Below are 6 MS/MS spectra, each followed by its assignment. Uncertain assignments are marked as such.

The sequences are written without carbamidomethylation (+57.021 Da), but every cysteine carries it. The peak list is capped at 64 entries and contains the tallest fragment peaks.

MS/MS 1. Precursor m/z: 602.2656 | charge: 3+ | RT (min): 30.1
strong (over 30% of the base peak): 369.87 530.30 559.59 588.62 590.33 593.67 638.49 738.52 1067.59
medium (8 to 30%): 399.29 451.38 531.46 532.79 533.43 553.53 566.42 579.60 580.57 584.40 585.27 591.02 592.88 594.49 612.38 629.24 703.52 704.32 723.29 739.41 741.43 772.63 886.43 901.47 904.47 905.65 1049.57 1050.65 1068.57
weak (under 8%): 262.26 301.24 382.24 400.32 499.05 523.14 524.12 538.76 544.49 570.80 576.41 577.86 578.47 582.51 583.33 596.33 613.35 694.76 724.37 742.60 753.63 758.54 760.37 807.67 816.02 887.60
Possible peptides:
#1 ERNPDEYYHAMHSR	99%
Chemical formula: C76H109N25O25S
Mass error: +0.1 ppm
Bond coverage: 11 of 13
Source protein: U3 small nucleolar RNA-associated protein 11 (UTP11, P34247)
Location: 57-70
Fragment ions: 262.26: y2; 369.87: y6++; 399.29: y3; 400.32: b3; 451.38: y7++; 530.30: y4; 531.46: y4 isotope; 532.79: y8++; 559.59: y13+++; 584.40: y5-NH3 or a5; 612.38: b5; 638.49: b10++; 703.52: y11++; 738.52: y6; 739.41: y6 isotope; 741.43: b6; 742.60: b6 isotope; 760.37: y12++; 772.63: b12++; 816.02: b13++; 886.43: b7-H2O; 887.60: b7-H2O isotope; 901.47: y7; 904.47: b7; 905.65: b7 isotope; 1067.59: b8; 1068.57: b8 isotope

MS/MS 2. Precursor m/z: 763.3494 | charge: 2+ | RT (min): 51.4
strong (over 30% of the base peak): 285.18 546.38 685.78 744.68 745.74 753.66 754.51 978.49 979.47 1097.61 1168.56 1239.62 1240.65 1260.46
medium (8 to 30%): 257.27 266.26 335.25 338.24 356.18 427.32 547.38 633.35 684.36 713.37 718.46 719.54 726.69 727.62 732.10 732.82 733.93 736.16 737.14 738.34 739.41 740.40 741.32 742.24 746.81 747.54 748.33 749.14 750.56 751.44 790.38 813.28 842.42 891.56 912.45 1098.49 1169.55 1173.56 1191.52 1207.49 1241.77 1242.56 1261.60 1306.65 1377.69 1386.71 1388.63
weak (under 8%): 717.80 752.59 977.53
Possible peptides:
#1 HQSNFVEFSDSTK	99%
Chemical formula: C66H96N18O24
Mass error: -0.2 ppm
Bond coverage: 7 of 12
Source protein: AP-2 complex subunit sigma (APS2, Q00381)
Location: 49-61
Fragment ions: 266.26: b2; 335.25: y3; 684.36: y6; 713.37: b6; 813.28: y7; 842.42: b7; 912.45: y8; 1173.56: y10; 1191.52: b10; 1260.46: y11; 1261.60: y11 isotope; 1388.63: y12

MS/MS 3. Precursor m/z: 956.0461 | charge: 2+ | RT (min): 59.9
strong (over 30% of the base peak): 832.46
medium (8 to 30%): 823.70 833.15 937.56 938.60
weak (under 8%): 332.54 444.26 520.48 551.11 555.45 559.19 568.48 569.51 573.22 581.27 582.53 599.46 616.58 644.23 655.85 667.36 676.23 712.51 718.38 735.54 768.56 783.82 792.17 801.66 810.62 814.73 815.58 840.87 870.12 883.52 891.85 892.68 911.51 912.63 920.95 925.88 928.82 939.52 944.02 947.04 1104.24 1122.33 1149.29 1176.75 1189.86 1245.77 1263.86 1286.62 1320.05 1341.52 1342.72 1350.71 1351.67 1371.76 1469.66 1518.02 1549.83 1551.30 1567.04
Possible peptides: none found

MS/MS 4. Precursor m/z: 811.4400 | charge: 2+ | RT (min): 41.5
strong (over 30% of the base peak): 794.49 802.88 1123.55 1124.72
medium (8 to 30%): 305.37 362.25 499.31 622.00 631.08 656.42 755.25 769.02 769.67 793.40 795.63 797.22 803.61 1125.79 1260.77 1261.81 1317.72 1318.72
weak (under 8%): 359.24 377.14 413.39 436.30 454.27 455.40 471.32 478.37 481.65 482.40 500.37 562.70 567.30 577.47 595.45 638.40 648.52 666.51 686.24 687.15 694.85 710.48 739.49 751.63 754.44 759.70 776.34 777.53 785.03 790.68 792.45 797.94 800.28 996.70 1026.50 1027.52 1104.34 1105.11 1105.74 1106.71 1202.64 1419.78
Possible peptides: no reliable match

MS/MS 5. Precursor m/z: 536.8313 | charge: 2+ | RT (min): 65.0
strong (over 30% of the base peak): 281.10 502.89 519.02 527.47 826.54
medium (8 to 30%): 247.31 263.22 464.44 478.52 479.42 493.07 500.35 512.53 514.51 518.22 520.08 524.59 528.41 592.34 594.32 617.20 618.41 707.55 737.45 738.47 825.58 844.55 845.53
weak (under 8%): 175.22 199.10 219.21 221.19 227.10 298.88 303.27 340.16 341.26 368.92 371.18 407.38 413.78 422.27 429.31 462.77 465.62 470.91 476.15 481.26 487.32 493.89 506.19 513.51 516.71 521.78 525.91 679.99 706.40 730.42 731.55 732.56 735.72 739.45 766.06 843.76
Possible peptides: no reliable match

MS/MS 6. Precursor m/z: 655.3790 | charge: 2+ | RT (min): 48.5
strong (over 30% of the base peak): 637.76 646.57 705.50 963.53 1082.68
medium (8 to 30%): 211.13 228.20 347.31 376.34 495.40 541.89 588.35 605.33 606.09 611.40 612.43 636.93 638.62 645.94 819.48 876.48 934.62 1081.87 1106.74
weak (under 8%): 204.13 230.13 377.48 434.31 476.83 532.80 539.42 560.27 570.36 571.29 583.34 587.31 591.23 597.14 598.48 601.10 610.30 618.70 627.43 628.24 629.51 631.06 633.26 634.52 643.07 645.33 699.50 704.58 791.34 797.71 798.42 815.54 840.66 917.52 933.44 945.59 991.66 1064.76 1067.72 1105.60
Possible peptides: no confident match

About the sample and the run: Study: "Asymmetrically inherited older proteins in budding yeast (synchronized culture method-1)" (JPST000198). The biological material was derived from Saccharomyces cerevisiae. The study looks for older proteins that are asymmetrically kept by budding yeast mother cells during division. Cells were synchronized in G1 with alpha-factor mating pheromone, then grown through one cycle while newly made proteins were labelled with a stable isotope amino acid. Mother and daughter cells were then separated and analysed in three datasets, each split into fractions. The proteins underwent trypsin digestion. MS instrument: LTQ Orbitrap. Fragments were measured at unit resolution, so match them within 0.5 m/z.